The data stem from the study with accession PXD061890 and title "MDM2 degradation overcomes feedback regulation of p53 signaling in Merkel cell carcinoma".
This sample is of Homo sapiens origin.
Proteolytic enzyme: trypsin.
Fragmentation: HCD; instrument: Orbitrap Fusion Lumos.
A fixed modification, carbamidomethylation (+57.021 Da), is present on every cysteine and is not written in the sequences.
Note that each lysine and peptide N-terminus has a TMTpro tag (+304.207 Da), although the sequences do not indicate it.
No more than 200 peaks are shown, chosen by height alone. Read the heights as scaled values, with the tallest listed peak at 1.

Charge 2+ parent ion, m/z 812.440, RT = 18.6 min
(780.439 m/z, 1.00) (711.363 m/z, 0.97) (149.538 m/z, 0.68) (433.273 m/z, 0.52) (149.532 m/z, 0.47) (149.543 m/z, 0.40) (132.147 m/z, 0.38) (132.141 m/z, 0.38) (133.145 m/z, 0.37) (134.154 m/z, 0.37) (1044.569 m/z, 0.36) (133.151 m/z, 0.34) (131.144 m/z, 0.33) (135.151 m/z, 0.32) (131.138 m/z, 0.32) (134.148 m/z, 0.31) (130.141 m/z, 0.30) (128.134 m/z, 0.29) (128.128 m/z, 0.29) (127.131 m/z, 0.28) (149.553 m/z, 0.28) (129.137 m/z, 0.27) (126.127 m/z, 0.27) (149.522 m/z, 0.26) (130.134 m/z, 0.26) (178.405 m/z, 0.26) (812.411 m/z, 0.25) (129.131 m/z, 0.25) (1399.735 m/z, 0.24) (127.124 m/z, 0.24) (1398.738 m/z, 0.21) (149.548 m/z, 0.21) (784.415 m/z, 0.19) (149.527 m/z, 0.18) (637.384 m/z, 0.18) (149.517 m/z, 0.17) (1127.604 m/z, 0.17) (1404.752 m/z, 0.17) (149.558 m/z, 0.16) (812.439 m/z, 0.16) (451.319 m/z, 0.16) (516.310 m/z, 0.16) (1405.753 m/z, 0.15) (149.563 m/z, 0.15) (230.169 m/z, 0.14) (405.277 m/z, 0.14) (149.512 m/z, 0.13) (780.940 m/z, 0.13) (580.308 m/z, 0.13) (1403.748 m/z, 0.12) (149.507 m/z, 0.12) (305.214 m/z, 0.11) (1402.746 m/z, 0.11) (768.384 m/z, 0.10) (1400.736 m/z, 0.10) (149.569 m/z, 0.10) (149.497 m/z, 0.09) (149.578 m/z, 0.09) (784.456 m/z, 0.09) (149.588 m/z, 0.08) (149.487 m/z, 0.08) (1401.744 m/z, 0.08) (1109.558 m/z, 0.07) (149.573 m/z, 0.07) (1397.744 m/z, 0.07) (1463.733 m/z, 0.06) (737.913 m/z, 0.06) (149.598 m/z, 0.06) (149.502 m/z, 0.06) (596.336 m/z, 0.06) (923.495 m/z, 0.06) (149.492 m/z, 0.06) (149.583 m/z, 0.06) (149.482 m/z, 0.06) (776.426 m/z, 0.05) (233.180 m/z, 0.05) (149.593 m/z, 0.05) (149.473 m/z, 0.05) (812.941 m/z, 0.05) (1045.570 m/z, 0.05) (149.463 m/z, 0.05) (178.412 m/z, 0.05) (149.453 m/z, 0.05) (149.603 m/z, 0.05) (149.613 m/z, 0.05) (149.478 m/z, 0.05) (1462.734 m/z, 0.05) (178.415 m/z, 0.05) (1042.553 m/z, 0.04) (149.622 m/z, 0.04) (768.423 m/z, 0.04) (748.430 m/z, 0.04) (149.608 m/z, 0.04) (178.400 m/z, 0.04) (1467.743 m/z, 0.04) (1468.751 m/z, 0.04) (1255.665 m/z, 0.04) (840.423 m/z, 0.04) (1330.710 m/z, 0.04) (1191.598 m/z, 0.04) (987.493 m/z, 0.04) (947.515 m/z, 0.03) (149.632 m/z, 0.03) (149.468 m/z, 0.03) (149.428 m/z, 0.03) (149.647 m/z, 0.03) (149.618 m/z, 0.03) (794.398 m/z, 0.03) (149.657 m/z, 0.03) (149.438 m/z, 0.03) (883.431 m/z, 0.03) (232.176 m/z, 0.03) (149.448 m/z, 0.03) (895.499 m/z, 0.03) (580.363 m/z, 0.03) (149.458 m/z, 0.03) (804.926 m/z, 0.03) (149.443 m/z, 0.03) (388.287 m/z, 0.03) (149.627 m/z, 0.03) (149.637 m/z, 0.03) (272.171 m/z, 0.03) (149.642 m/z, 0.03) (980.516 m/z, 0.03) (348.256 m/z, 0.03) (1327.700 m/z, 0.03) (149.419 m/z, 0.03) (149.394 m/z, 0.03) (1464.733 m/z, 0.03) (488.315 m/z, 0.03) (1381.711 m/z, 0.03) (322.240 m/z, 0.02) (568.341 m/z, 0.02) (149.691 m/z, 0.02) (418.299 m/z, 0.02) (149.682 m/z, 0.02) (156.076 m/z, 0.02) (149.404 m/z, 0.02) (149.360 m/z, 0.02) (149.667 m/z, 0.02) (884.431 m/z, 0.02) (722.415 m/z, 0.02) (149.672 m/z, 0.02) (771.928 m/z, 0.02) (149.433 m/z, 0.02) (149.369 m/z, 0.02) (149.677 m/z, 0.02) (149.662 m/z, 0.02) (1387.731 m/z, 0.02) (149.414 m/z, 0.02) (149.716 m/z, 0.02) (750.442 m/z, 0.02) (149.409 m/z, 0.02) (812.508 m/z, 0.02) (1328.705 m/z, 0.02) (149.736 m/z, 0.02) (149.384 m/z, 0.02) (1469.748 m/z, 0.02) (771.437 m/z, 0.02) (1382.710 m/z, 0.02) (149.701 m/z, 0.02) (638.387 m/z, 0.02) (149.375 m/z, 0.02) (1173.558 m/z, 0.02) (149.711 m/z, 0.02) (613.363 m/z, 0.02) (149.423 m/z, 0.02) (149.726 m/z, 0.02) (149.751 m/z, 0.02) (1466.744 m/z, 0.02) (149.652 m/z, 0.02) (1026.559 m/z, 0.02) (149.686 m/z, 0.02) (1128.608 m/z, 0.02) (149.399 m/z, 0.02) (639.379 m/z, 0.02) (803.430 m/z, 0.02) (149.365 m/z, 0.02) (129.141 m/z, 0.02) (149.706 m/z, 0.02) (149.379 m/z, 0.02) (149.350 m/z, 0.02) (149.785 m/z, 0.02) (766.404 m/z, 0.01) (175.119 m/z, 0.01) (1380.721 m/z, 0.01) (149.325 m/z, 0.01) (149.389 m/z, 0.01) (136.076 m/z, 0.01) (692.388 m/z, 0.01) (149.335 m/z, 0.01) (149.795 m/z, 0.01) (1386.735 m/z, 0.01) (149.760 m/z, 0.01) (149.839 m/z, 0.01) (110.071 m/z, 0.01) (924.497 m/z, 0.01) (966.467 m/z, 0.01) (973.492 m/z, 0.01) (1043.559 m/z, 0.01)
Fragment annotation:
y1 +K	451.319
y2 +E	580.363
y3 +G	637.384
y4 +F	784.456
y5 +Y	947.515
y6 +P	1044.569
y7 +M[Oxidation]	1191.598
b1 +Q	433.273
b2 +M[Oxidation]	580.308
b4 +PY	840.423
b5 +F	987.493
b7 +GE	1173.558
y6-H2O	1026.559
y7-CH4SO	1127.604
b2-CH4SO	516.310
b3-CH4SO	613.363
b4-CH4SO	776.426
b5-CH4SO	923.495
b6-CH4SO	980.516
b7-CH4SO	1109.558
a1	405.277
p-CH4SO++	780.439
p-H2O++	803.430
p++	812.439
imm Y	136.076
whole tag	305.214
tag reporter	126.127
tag reporter	127.124
tag reporter	127.131
tag reporter	128.128
tag reporter	128.134
tag reporter	129.131
tag reporter	129.137
tag reporter	129.141
tag reporter	130.134
tag reporter	130.141
tag reporter	131.138
tag reporter	131.144
tag reporter	132.141
tag reporter	132.147
tag reporter	133.145
tag reporter	133.151
tag reporter	134.148
tag reporter	134.154
tag reporter	135.151
y3 isotope	638.387
p-CH4SO++ isotope	780.940
p++ isotope	812.941
b5-CH4SO isotope	924.497
y6 isotope	1045.570
y7-CH4SO isotope	1128.608
Proposed sequence: QM[Oxidation]PYFGEK
Confidence in the match: fairly confident, 90%
Mods: oxidation on M2; Explained intensity: 48%; Bond coverage: 7 of 7; Protein: Unconventional myosin-Ie (MYO1E, Q12965); Protein positions: 64-71; Measured neutral mass: 1622.865 Da